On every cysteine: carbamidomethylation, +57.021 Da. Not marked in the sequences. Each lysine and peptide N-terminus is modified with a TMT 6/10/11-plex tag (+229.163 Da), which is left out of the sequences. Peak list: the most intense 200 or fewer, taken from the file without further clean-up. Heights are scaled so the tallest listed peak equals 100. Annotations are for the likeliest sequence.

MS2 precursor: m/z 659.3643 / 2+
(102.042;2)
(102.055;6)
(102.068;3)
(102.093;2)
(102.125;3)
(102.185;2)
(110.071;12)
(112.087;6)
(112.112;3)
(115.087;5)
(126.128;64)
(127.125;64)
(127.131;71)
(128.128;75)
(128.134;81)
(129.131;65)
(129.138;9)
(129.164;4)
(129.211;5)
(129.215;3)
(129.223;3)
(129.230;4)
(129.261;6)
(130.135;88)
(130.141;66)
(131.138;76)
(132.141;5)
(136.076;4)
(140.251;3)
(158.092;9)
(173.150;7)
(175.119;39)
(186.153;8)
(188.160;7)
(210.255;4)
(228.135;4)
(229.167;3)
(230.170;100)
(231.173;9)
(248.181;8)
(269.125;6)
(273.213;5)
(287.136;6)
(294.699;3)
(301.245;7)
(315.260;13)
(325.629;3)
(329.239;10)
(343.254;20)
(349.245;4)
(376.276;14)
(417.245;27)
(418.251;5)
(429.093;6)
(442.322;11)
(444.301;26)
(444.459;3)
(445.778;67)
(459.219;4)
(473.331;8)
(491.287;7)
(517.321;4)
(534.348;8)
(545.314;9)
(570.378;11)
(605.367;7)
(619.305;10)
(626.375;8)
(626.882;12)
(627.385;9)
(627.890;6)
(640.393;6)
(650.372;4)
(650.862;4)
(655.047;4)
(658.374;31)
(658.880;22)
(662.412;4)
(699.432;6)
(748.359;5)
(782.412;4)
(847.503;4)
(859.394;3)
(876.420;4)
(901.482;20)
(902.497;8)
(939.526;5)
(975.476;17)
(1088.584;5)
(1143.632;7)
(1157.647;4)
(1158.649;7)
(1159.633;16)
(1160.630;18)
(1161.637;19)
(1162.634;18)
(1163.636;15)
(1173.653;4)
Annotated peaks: 230.170 is tag ion; 130.135 is reporter; 128.134 is reporter; 131.138 is reporter; 128.128 is reporter; 127.131 is reporter; 130.141 is reporter; 129.131 is reporter; 127.125 is reporter; 126.128 is reporter; 175.119 is y1+; 417.245 is y3+; 901.482 is b6+; 343.254 is b1+; 975.476 is y8+; 315.260 is a1+; 442.322 is b2+; 570.378 is b3+; 619.305 is y5+; 158.092 is y1-NH3+; 231.173 is tag ion M+1; 129.138 is reporter; 102.055 is immonium E; 699.432 is b4+; 112.087 is immonium R-NH3; 287.136 is y2-NH3+; 418.251 is y3+ M+1; 132.141 is reporter M+1
Best candidate: IVQESDLER 0.99
Mods: only the fixed ones
Molecular formula: C53[13C]4H97N14[15N]O20
Precursor error: +0.1 ppm
Matched intensity: 63%
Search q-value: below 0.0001
Organism: Rattus norvegicus
Precursor neutral mass: 1316.714 Da
Residues the ladder does not order: S5-D6, L7-E8

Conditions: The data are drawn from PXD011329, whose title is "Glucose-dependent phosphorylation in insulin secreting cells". The material is from Rattus norvegicus. Conditions of this sample: strain: INS-1E; material: cell lysate; medium: Krebs-Ringer bicarbonate HEPES buffer; multiplexed conditions: high glucose 16.7 mM and low glucose 2.5 mM at 5, 30 and 60 min. Proteins were proteolysed with trypsin. Instrument | LTQ Orbitrap Elite.